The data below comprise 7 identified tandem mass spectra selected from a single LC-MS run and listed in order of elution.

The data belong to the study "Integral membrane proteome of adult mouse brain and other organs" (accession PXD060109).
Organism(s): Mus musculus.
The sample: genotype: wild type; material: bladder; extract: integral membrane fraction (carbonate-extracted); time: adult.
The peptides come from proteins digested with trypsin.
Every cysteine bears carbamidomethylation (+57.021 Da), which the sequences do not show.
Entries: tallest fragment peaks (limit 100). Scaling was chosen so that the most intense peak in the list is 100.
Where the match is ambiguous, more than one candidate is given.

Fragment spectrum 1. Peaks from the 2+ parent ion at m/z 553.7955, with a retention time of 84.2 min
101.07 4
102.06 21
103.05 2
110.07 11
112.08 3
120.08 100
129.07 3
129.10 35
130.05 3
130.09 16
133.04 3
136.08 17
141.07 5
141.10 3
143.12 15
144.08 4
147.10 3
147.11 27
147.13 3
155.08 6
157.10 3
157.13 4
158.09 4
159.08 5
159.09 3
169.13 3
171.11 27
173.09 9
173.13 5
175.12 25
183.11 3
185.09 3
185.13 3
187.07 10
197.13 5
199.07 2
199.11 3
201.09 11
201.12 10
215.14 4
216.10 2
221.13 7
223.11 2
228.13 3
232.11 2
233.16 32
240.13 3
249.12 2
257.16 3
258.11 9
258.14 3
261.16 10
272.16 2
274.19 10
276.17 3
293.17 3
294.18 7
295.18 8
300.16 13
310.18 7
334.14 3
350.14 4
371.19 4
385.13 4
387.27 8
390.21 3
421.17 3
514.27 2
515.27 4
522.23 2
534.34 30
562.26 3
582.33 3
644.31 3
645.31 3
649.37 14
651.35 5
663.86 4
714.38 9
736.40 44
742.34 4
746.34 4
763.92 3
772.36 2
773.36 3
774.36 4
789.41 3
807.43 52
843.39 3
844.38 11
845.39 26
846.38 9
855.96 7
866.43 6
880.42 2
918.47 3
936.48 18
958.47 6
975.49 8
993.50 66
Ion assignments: 102.06 -> imm(E) | 120.08 -> imm(F) | 141.07 -> int(AS-H2O) | 143.12 -> a2 | 158.09 -> y1-NH3 | 159.08 -> int(AS) | 171.11 -> b2 | 173.09 -> int(EA-CO) | 175.12 -> y1 | 187.07 -> int(GE) | 201.09 -> int(EA) | 233.16 -> int(FI-CO) | 257.16 -> y2-NH3 | 258.11 -> int(GEA) | 261.16 -> int(FI) | 272.16 -> a3 | 274.19 -> y2 | 300.16 -> b3 | 350.14 -> int(SDF) | 371.19 -> b4 | 387.27 -> y3 | 421.17 -> int(ASDF) | 534.34 -> y4 | 649.37 -> y5 | 736.40 -> y6 | 807.43 -> y7 | 918.47 -> y8-H2O | 936.48 -> y8 | 975.49 -> y9-H2O | 993.50 -> y9
Shortlist:
* LGEASDFIVR, secure
Monoisotopic mass: 1105.5768 Da
Matched intensity: 59%
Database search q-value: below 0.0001

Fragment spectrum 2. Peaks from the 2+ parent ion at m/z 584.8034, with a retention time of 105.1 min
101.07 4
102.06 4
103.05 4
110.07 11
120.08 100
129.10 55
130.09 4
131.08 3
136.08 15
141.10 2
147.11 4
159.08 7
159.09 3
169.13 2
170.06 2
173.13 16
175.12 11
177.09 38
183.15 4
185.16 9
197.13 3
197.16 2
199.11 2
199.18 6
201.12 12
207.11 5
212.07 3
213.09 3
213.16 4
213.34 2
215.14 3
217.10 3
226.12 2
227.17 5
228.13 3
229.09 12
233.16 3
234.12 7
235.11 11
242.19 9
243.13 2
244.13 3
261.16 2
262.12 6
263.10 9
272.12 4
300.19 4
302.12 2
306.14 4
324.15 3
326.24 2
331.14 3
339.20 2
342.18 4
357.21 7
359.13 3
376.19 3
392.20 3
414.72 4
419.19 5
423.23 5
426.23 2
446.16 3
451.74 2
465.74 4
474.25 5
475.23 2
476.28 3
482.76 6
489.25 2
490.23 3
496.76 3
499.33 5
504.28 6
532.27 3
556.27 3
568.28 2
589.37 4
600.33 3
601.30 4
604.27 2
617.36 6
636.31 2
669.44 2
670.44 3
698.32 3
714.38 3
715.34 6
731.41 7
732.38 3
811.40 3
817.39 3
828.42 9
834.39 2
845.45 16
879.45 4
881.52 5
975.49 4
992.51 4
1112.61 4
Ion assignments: 120.08 -> imm(F) | 159.08 -> y2-H2O | 177.09 -> y2 | 242.19 -> b2 | 306.14 -> y3-H2O | 324.15 -> y3 | 339.20 -> b3-H2O | 342.18 -> int(LNN) | 357.21 -> b3 | 414.72 -> b7-NH3 2+ | 423.23 -> b7 2+ | 489.25 -> int(FLNN) | 490.23 -> int(DFLN) | 496.76 -> b8 2+ | 504.28 -> b4 | 589.37 -> a5 | 600.33 -> b5-NH3 | 617.36 -> b5 | 714.38 -> b6-NH3 | 731.41 -> b6 | 828.42 -> b7-NH3 | 845.45 -> b7 | 975.49 -> b8-NH3 | 992.51 -> b8
Shortlist:
* LKDFLNNFSA, secure
Monoisotopic mass: 1167.5924 Da
Matched intensity: 40%
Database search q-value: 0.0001

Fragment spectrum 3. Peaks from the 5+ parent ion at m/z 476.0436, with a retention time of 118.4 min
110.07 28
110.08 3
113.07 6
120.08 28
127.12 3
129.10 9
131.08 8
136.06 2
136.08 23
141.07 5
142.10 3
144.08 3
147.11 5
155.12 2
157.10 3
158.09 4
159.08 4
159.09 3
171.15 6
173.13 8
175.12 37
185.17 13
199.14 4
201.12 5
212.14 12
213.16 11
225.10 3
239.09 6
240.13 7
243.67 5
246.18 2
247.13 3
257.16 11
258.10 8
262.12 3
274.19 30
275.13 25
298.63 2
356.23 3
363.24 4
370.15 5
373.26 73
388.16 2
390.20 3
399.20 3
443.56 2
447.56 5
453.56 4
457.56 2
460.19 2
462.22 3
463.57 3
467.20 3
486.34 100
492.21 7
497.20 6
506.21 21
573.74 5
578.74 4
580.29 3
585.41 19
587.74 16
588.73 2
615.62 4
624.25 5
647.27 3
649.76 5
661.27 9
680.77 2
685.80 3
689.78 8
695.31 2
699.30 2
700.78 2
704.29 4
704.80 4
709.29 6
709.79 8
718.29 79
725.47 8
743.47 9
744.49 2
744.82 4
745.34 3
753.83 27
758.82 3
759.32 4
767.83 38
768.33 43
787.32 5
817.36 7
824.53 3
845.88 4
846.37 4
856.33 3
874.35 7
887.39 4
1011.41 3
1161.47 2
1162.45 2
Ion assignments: 110.07 -> imm(H) | 120.08 -> imm(F) | 129.10 -> int(GV-CO) | 131.08 -> int(GT-CO) | 136.08 -> imm(Y) | 141.07 -> int(GT-H2O) | 157.10 -> int(GV) | 158.09 -> y1-NH3 | 159.08 -> int(GT) | 171.15 -> int(VV-CO) | 173.13 -> int(TV-CO) | 175.12 -> y1 | 185.17 -> int(VL-CO) | 199.14 -> int(VV) | 201.12 -> int(TV) | 213.16 -> int(VL) | 225.10 -> int(HS) | 239.09 -> b4 2+ | 243.67 -> y4 2+ | 247.13 -> a2 | 257.16 -> y2-NH3 | 262.12 -> int(FGG) | 274.19 -> y2 | 275.13 -> b2 | 356.23 -> y3-NH3 | 363.24 -> y7-H2O 2+ | 370.15 -> int(YSH-H2O) | 373.26 -> y3 | 388.16 -> int(YSH) | 460.19 -> b11 3+ | 486.34 -> y4 | 497.20 -> b8-H2O 2+ | 506.21 -> b8 2+ | 578.74 -> b9-H2O 2+ | 585.41 -> y5 | 587.74 -> b9 2+ | 624.25 -> b5 | 661.27 -> b10 2+ | 680.77 -> b11-H2O 2+ | 689.78 -> b11 2+ | 709.29 -> b12-H2O 2+ | 709.79 -> b12-H2O 2+ isotope | 718.29 -> b12 2+ | 743.47 -> y7 | 758.82 -> b13-H2O 2+ | 759.32 -> a6 | 767.83 -> b13 2+ | 768.33 -> b13 2+ isotope | 787.32 -> b6 | 817.36 -> b14 2+ | 824.53 -> y8-H2O | 845.88 -> b15 2+ | 856.33 -> b7-H2O | 874.35 -> b7 | 887.39 -> b16-H2O 2+ | 1011.41 -> b8
Shortlist:
* HHSDFYSHYFGGVVGTVLVVR, secure
Monoisotopic mass: 2375.1811 Da
Matched intensity: 81%
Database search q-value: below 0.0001

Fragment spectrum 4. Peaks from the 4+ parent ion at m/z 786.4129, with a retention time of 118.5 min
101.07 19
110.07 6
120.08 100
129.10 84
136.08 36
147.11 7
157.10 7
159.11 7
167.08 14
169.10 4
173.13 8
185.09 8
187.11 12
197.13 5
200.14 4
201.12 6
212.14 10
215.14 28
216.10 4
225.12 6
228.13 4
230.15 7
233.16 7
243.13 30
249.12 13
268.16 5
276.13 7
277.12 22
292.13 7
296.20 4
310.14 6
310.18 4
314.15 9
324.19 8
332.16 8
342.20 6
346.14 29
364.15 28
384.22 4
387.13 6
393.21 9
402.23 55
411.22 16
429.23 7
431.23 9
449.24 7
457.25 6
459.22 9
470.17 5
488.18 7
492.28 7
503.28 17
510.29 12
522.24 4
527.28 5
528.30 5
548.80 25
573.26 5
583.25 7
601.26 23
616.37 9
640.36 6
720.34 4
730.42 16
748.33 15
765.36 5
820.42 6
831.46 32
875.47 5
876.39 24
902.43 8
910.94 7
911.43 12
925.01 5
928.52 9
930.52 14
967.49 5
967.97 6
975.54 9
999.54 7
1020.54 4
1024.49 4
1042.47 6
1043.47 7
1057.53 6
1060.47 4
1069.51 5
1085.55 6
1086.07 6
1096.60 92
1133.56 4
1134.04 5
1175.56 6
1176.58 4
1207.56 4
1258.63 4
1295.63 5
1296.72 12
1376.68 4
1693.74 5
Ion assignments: 101.07 -> imm(Q) | 129.10 -> y1-H2O | 136.08 -> imm(Y) | 147.11 -> y1 | 215.14 -> a2 | 225.12 -> b2-H2O | 230.15 -> y2-H2O | 243.13 -> b2 | 324.19 -> b3-H2O | 342.20 -> b3 | 384.22 -> y4-H2O | 402.23 -> y4 | 411.22 -> b4-H2O | 429.23 -> b4 | 457.25 -> y9-NH3 2+ | 503.28 -> y5 | 510.29 -> b5-H2O | 528.30 -> b5 | 616.37 -> y6 | 831.46 -> y8 | 875.47 -> y16 2+ | 925.01 -> y17 2+ | 930.52 -> y9 | 975.54 -> y18 2+ | 1175.56 -> b12-H2O | 1258.63 -> y24 2+
Shortlist:
* ELVSVVDSGSGYTVTRLSAYQVTNLTPGTK, secure
Monoisotopic mass: 3141.6194 Da
Matched intensity: 36%
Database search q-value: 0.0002

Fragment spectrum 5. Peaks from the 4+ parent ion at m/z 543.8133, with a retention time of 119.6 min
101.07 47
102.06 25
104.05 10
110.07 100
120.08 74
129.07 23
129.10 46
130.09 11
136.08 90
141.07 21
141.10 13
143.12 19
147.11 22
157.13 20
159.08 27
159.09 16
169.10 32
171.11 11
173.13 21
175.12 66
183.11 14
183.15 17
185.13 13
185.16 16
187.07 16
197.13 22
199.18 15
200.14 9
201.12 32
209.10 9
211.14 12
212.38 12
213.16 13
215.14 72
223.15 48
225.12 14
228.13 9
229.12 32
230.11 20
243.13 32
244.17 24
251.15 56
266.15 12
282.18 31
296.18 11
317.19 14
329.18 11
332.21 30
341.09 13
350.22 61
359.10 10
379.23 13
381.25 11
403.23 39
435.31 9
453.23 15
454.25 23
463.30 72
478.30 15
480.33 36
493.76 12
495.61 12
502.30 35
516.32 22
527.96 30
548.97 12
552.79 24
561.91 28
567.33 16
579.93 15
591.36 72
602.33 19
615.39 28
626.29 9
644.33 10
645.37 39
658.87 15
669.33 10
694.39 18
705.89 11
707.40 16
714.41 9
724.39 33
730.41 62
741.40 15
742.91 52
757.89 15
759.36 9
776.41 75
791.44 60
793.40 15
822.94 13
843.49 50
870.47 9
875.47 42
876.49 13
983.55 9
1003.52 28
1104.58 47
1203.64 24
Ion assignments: 101.07 -> imm(Q) | 102.06 -> imm(E) | 104.05 -> imm(M) | 110.07 -> imm(H) | 175.12 -> y1 | 223.15 -> a2 | 251.15 -> b2 | 266.15 -> int(PPA) | 282.18 -> int(PAI) | 296.18 -> b5 2+ | 329.18 -> int(VTQ) | 332.21 -> b3-H2O | 350.22 -> b3 | 379.23 -> int(PPAI) | 381.25 -> int(PAIV) | 435.31 -> a4 | 463.30 -> b4 | 493.76 -> y8-NH3 2+ | 495.61 -> y13 3+ | 516.32 -> y4 | 527.96 -> y14 3+ | 552.79 -> y9 2+ | 591.36 -> b5 | 602.33 -> y10 2+ | 645.37 -> y5 | 658.87 -> y11 2+ | 694.39 -> y12 2+ | 742.91 -> y13 2+ | 776.41 -> y6 | 791.44 -> y14 2+ | 875.47 -> y7 | 1003.52 -> y8 | 1104.58 -> y9 | 1203.64 -> y10
Shortlist:
* HIVLQPPAIVTQVMEVNKR, secure
Monoisotopic mass: 2171.2249 Da
Matched intensity: 45%
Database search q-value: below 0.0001

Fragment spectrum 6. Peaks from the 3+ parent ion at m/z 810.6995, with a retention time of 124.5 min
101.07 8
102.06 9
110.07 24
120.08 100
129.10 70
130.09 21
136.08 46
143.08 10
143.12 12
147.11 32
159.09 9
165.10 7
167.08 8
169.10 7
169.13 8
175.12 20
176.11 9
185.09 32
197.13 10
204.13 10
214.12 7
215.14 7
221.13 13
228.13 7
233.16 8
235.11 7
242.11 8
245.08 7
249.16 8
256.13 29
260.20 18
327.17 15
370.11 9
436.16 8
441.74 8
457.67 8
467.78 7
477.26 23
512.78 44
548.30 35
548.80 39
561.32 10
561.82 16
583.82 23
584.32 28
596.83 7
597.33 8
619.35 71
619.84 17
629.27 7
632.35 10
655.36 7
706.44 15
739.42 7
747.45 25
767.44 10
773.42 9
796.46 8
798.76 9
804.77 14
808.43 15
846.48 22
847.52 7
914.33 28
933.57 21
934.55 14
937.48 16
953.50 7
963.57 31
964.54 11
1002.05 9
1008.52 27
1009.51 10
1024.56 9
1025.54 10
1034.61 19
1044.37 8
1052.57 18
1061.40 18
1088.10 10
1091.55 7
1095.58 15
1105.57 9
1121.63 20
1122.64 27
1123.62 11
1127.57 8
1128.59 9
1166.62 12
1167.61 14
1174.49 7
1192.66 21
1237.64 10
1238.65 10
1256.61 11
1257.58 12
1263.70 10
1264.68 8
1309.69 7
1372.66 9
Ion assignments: 101.07 -> imm(Q) | 102.06 -> imm(E) | 110.07 -> imm(H) | 120.08 -> imm(F) | 129.10 -> y1-H2O | 130.09 -> y1-NH3 | 147.11 -> y1 | 260.20 -> y2 | 436.16 -> int(CQF) | 457.67 -> b8 2+ | 629.27 -> b11-H2O 2+ | 808.43 -> y6 | 914.33 -> b8 | 937.48 -> y7 | 1008.52 -> y8 | 1044.37 -> b9-NH3 | 1061.40 -> b9 | 1174.49 -> b10 | 1256.61 -> y10
Shortlist:
* GFHDNNNDFLTM[Oxidation]AECQFIIK, probable
Monoisotopic mass: 2429.0780 Da
Matched intensity: 27%
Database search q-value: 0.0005

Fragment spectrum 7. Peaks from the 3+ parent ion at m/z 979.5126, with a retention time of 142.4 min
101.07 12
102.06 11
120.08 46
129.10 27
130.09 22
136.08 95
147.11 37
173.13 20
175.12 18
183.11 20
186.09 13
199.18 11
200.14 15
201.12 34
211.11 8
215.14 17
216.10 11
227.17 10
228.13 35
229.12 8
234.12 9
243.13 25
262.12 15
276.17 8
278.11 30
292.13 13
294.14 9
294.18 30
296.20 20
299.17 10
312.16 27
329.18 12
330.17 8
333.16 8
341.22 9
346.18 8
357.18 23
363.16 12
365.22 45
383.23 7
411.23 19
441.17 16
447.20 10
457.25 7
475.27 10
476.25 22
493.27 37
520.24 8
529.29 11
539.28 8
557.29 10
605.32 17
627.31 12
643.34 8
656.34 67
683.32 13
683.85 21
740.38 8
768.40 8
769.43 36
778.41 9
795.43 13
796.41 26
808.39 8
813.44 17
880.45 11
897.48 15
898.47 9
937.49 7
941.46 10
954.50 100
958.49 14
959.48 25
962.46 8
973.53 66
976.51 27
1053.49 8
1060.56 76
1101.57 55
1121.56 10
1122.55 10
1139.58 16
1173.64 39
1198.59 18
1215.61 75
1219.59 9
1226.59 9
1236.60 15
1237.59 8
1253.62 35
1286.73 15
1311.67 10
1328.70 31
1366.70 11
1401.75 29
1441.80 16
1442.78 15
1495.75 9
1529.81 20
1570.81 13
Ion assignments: 101.07 -> imm(Q) | 102.06 -> imm(E) | 120.08 -> imm(F) | 129.10 -> y1-H2O | 130.09 -> y1-NH3 | 136.08 -> imm(Y) | 147.11 -> y1 | 173.13 -> a2 | 183.11 -> y3 2+ | 186.09 -> int(GQ) | 199.18 -> int(LL-CO) | 200.14 -> int(LN-CO) | 201.12 -> b2 | 215.14 -> int(TL) | 216.10 -> int(NT) | 227.17 -> int(LL) | 228.13 -> int(LN) | 234.12 -> int(NF-CO) | 243.13 -> int(IE) | 262.12 -> int(NF) | 276.17 -> y2-H2O | 278.11 -> int(YN) | 292.13 -> int(YQ) | 294.18 -> y2 | 296.20 -> b3-H2O | 299.17 -> int(GQI) | 329.18 -> int(TLN) | 333.16 -> int(FGQ) | 341.22 -> int(LLN) | 357.18 -> int(NIE) | 363.16 -> int(YQA) | 365.22 -> y3 | 411.23 -> b4-NH3 | 441.17 -> int(YYN) | 447.20 -> int(NFGQ) | 475.27 -> y4-H2O | 476.25 -> y4-NH3 | 493.27 -> y4 | 520.24 -> int(YNIE) | 529.29 -> b5 | 643.34 -> b6 | 656.34 -> y5 | 769.43 -> y6 | 795.43 -> b8-H2O | 796.41 -> b8-NH3 | 813.44 -> b8 | 880.45 -> y7-NH3 | 897.48 -> y7 | 937.49 -> y8-NH3 | 954.50 -> y8 | 958.49 -> b9-H2O | 959.48 -> b9-NH3 | 976.51 -> b9 | 1101.57 -> y9 | 1121.56 -> b10-H2O | 1122.55 -> b10-NH3 | 1139.58 -> b10 | 1198.59 -> y10-NH3 | 1215.61 -> y10 | 1236.60 -> b11-NH3 | 1253.62 -> b11 | 1311.67 -> y11-NH3 | 1328.70 -> y11 | 1366.70 -> b12 | 1441.80 -> y12 | 1495.75 -> b13 | 1570.81 -> y13
Shortlist:
* VTLNTNGLYYNIELLNFGQIYQAFK, secure
Monoisotopic mass: 2935.5120 Da
Matched intensity: 74%
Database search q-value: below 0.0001